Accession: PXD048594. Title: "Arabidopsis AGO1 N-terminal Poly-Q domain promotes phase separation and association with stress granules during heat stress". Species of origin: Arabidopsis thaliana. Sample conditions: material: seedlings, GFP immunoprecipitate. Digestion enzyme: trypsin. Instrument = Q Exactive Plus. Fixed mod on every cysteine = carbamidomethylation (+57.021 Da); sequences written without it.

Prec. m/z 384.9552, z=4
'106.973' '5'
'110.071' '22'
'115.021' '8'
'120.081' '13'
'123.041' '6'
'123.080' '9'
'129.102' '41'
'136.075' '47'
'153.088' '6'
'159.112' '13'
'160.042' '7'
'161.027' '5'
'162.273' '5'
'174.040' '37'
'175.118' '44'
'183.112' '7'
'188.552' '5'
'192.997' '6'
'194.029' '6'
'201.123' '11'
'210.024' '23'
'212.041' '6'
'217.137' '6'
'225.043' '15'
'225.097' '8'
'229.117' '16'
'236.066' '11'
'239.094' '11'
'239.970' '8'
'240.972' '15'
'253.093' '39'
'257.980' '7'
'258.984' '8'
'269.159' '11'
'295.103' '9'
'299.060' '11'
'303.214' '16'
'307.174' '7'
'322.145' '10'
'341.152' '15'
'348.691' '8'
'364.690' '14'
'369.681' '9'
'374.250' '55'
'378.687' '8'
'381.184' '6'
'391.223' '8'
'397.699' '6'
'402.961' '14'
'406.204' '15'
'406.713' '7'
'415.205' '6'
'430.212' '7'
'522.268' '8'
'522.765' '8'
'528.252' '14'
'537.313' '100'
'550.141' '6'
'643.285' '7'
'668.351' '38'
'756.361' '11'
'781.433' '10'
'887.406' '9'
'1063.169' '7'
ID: IDHKFDLMYAKR
Certainty: very high, 99%
Modified residues: none
Precursor error: -0.1 ppm
Share of listed intensity explained: 54%
Bonds covered: 8 of 11
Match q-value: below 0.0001
Fragment matches: 537.31 [y4], 374.25 [y3], 136.08 [immonium Y], 175.12 [y1], 253.09 [int DH], 668.35 [y5], 110.07 [immonium H], 229.12 [b2], 303.21 [y2], 528.25 [int DHKF], 120.08 [immonium F], 201.12 [a2], 269.16 [y4²⁺], 756.36 [b6], 781.43 [y6], 369.68 [b6-H2O²⁺], 225.10 [int DH-CO], 522.77 [y8²⁺+i], 391.22 [y6²⁺], 522.27 [y8²⁺], 378.69 [b6²⁺], 381.18 [int DHK]